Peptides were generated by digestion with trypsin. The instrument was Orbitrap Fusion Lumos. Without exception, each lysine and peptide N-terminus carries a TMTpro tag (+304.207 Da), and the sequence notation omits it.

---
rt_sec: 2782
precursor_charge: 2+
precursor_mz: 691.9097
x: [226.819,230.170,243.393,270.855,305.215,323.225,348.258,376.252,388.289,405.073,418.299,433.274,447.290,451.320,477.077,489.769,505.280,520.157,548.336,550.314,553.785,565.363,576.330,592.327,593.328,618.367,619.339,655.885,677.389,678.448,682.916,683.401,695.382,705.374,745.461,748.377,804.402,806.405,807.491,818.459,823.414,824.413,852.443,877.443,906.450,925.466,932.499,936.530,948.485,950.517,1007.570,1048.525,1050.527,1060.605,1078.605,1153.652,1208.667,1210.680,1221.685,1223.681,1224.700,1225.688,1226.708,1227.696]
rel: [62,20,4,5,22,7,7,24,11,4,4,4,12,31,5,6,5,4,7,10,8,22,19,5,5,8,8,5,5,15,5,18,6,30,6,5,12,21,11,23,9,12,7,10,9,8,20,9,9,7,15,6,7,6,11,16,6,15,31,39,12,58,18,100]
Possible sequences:
  AAEELNK: firm, 99%
PTMs: only the fixed ones; Formula: C48[13C]14H105N11[15N]4O19; Precursor mass error: -1.0 ppm; Intensity explained: 31%; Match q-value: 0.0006; Measured neutral mass: 1381.805 Da; Residues the ladder does not order: none
Peak annotations:
- whole tag, 305.215
- a1, 348.258
- b1, 376.252
- b2, 447.290
- y1, 451.320
- a3, 548.336
- y2, 565.363
- b3, 576.330
- y3, 678.448
- prec-NH3++, 683.401
- b4, 705.374
- y4, 807.491
- b5, 818.459
- b6, 932.499
- y5, 936.530
- y6, 1007.570